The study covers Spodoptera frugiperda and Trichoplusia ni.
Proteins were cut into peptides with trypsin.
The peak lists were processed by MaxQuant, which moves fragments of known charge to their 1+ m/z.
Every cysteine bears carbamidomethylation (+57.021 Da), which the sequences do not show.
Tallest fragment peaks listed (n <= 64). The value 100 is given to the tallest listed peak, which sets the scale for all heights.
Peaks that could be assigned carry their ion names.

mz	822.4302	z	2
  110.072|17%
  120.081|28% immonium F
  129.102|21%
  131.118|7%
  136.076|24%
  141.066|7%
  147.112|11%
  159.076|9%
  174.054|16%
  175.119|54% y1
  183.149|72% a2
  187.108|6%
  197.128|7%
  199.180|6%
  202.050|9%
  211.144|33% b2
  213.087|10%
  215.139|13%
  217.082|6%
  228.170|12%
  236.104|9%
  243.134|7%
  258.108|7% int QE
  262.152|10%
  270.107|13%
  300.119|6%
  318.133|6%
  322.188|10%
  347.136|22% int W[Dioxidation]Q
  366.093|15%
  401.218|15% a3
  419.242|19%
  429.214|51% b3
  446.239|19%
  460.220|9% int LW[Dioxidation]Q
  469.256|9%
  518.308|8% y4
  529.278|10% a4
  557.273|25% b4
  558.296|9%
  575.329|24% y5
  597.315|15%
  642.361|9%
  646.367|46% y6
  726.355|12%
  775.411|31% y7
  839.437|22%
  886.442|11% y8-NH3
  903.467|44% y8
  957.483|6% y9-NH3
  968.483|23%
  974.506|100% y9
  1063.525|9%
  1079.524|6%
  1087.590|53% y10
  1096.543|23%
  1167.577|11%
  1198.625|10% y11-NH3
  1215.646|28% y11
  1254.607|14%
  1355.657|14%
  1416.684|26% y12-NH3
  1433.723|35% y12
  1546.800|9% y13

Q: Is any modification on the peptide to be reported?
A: Yes, the peptide bears dioxidation on W3.

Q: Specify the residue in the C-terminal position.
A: R, that is, arginine.

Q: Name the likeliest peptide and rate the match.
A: PLW[Dioxidation]QLAQEAGPFVR (probable)

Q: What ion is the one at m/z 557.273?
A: m/z 557.273 is b4: the first 4 residues (PLWQ), charge 1+.

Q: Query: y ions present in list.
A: y1, y4, y5, y6, y7, y8, y9, y10, y11, y12 and y13.

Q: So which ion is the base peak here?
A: The identity of the m/z 974.506 peak is y9: the last 9 residues (AQEAGPFVR), charge 1+.

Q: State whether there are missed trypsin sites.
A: No, none.